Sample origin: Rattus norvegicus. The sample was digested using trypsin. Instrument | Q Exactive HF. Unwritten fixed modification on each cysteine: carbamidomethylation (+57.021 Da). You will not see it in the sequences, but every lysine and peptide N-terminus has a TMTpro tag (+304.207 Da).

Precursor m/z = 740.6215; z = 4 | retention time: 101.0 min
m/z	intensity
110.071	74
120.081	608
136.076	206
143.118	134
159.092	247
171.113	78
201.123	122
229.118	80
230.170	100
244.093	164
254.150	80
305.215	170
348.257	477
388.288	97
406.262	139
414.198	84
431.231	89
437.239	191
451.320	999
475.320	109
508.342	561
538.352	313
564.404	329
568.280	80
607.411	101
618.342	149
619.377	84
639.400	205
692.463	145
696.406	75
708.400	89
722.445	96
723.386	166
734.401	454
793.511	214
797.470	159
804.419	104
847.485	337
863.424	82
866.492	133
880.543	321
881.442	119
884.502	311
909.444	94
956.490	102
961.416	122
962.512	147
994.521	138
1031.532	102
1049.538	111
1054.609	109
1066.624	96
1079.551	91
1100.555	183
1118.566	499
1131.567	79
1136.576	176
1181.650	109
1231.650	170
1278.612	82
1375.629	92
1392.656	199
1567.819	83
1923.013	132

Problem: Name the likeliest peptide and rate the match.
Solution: TPDWCSLNNPPLEMMFDVGK
Probability: 0.99

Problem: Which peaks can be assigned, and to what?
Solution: imm F (120.081), imm W (159.092), tag ion (305.215), b1 (406.262), internal PPLE (437.239), y1 (451.320), a2 (475.320), y2 (508.342), internal PPLEM (568.280), y3 (607.411), b3 (618.342), b4 (804.419), b8 (1278.612), b9-NH3 (1375.629), b9 (1392.656), y11 (1567.819)

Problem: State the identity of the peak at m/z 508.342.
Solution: The identity of the m/z 508.342 peak is y2: the last 2 residues (GK), charge 1+.

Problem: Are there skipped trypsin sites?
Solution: There are none.

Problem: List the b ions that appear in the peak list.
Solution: b1, b3, b4, b8 and b9.